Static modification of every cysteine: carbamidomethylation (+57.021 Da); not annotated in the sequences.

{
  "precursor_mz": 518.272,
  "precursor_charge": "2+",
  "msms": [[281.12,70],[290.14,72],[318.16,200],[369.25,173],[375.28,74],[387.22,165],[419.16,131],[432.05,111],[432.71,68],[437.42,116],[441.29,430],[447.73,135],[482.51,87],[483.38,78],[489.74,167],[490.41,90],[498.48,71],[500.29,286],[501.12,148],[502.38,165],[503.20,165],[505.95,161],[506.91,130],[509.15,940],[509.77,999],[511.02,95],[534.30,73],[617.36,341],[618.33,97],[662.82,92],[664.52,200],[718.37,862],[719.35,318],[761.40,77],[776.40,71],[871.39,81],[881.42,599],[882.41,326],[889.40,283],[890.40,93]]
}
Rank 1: GPYTDELIK (near certain, 99%)
Chemical formula: C47H74N10O16
Calculated monoisotopic mass: 1034.5284 Da
Explained intensity: 59%
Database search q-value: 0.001
Taxon: Ceratopteris richardii
Neutral mass: 1034.529 Da
Residues the ladder does not order: E6-L7
Explained peaks: 290.14 -> a3, 318.16 -> b3, 419.16 -> b4, 441.29 -> y7²⁺, 489.74 -> y8²⁺, 502.38 -> y4, 509.15 -> prec-H2O²⁺, 534.30 -> b5, 617.36 -> y5, 618.33 -> y5 isotope, 718.37 -> y6, 719.35 -> y6 isotope, 776.40 -> b7, 871.39 -> b8-H2O, 881.42 -> y7, 882.41 -> y7 isotope, 889.40 -> b8, 890.40 -> b8 isotope

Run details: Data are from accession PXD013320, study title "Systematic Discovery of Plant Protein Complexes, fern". Material from Ceratopteris richardii was analysed. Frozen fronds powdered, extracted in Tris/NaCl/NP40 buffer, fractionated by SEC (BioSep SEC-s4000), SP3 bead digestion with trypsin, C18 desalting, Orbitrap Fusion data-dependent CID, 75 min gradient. Sample details: run type: fraction series; material: frond extract; extract: native extract, size exclusion chromatography. Proteolysis was carried out with trypsin. These spectra were measured on Orbitrap Fusion. Fragment masses are of low resolution, good to about 0.5 m/z.